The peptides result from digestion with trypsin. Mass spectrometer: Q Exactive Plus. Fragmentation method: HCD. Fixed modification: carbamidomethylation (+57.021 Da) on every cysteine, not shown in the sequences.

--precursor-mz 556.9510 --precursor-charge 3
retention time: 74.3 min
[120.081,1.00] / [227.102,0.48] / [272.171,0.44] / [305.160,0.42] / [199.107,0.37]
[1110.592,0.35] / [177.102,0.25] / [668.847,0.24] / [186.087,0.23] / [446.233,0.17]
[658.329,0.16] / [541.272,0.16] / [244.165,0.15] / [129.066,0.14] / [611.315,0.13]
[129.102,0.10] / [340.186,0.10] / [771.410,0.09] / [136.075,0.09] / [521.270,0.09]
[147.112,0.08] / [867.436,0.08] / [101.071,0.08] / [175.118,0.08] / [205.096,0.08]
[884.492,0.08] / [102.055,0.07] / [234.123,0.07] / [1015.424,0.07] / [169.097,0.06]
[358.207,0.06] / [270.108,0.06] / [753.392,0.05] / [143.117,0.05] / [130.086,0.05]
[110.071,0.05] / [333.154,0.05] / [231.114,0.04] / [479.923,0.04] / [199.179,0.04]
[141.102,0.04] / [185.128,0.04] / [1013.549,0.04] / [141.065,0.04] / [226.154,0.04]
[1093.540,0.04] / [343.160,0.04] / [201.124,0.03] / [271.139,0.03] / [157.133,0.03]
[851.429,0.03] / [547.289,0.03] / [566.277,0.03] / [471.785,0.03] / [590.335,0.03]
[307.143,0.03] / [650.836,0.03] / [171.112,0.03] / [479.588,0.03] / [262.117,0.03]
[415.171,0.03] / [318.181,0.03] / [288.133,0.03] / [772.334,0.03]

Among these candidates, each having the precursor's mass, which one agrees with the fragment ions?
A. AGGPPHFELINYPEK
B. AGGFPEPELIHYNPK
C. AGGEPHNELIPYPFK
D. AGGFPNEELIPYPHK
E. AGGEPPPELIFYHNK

Answer: B, AGGFPEPELIHYNPK. Matched b and y ions by option: 3 for A, 12 for B, 3 for C, 5 for D and 3 for E.

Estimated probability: 0.99
Annotation:
101.071: a_2
102.055: imm(E)
110.071: imm(H)
120.081: imm(F)
129.066: b_2
129.102: y_1-H2O
130.086: y_1-NH3
136.075: imm(Y)
147.112: y_1
177.102: int GF-CO
186.087: b_3
199.107: int PE-CO
205.096: int GF
226.154: y_2-H2O
227.102: int PE
244.165: y_2
262.117: int GGF
305.160: a_4
333.154: b_4
340.186: int PEL
358.207: y_3
415.171: int HYN
521.270: y_4
547.289: y_9-NH3^2
566.277: int PEPEL
611.315: y_10-H2O^2
658.329: y_5
668.847: y_11^2
753.392: int PELIHY
771.410: y_6
884.492: y_7
1110.592: y_9